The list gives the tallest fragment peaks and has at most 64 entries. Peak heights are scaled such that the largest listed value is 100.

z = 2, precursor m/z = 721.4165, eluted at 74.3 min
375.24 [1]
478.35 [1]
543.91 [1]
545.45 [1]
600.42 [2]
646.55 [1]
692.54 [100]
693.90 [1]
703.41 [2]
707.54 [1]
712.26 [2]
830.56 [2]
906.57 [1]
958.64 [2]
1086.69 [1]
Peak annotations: 375.24 [y3+ +LDK]
Call: ELLQQLATAVLDK [0.90]
Mods: none
Formula: C64H112N16O21
Intensity explained: 1%
Protein: AAA family ATPase (BAE27_10615, A0A1E7YUY7)
Protein's organism: Acidithiobacillus caldus
Observed mass: 1440.818 Da
Order taken from the database: E1-V10, L11-K13

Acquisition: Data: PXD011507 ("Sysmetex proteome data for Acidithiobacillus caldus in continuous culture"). The material is from Acidithiobacillus caldus. Conditions of this sample: strain: DSM 8584; genome: GCF_000175575.2; setting: axenic continuous culture, 38 °C; medium: Mackintosh basal salt medium with 5 mM potassium tetrathionate, pH 2.0. The peptides result from digestion with trypsin. Instrument and fragmentation method: LTQ Orbitrap Elite, CID. The fragment scans are low resolution (about ±0.5 m/z).